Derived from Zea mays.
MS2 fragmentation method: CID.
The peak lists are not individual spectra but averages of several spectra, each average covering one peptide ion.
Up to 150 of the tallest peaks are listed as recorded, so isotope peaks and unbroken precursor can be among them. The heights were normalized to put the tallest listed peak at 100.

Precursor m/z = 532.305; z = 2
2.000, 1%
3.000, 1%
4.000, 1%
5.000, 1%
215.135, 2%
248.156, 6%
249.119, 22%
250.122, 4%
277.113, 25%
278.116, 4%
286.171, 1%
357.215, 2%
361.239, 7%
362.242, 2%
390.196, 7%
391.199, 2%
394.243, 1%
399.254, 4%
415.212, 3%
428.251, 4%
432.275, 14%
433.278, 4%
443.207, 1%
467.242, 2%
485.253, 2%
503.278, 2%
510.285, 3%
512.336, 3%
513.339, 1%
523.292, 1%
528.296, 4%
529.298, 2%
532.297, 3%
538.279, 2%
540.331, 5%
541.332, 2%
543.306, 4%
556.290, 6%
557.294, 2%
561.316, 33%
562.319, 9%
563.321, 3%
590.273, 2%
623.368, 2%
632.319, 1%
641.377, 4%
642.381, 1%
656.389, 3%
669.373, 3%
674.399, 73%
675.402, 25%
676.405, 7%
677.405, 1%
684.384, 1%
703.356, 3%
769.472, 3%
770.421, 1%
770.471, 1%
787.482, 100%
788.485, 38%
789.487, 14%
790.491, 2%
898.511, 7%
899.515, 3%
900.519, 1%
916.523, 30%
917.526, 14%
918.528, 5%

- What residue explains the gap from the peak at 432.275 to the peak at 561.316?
  The peaks are 129.041 apart, matching glutamate (E) with residue mass 129.043.

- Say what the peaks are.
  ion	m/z
y7	787.48
y6	674.40
y7 iso1	788.49
y5	561.32
y8	916.52
b2	277.11
y6 iso1	675.40
a2	249.12
y8 iso1	917.53
y4	432.28
y7 iso2	789.49
y5 iso1	562.32
b3	390.20
y6 iso2	676.41
y3	361.24
y8-H2O	898.51
y2	248.16
y8 iso2	918.53
y5-H2O	543.31
b2 iso1	278.12
y4 iso1	433.28
a2 iso1	250.12
y8-H2O iso1	899.52
y7-H2O	769.47
y6-H2O	656.39
internal EAIT	415.21
p^2	532.30
b6	703.36
y5 iso2	563.32
internal EILE	485.25
b3 iso1	391.20
y7 iso3	790.49
internal IT	215.14
b4	503.28
y3 iso1	362.24
y7^2	394.24
b5	632.32
y8-H2O iso2	900.52
y7-H2O iso1	770.47
p-H2O^2	523.29
internal AIT	286.17
y6 iso3	677.41

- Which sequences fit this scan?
  FEILEAITK
Confidence: 0.99

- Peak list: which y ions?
  y2, y3, y4, y5, y6, y7 and y8.

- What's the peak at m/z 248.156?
  That's y2 at m/z 248.156, in other words the last 2 residues (TK), charge 1+.

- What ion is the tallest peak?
  The annotation at m/z 787.482 is y7, which stands for the last 7 residues (ILEAITK), charge 1+.

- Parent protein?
  Phenylalanine/tyrosine ammonia-lyase (PAL1, Q8VXG7), residues 163 to 171.